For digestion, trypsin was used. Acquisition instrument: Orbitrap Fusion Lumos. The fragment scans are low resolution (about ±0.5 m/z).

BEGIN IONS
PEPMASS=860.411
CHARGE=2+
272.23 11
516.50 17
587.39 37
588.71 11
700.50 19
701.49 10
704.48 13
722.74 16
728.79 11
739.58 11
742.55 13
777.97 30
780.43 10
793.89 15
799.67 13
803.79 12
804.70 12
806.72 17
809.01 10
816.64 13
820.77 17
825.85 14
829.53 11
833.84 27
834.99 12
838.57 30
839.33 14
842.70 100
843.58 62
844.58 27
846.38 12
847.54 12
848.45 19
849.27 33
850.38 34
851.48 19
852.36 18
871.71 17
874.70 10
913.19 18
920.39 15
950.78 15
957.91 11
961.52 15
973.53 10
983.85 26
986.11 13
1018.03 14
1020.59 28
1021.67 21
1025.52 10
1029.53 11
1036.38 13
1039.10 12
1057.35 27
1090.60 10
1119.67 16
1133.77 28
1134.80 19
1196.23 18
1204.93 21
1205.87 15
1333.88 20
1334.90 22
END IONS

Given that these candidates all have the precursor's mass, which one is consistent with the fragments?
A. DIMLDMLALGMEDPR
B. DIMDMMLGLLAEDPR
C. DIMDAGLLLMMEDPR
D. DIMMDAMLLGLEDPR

B
Matched b and y ions stand at 6 for A, 10 for B, 7 for C and 5 for D.

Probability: 0.99
Annotation: y2 (272.23) | y4 (516.50) | y5 (587.39) | y6 (700.50) | y9 (983.85) | b7 (850.38) | b9 (1020.59) | b10 (1133.77) | b11 (1204.93) | b12 (1333.88) | y6 isotope (701.49) | b9 isotope (1021.67) | b10 isotope (1134.80) | b11 isotope (1205.87)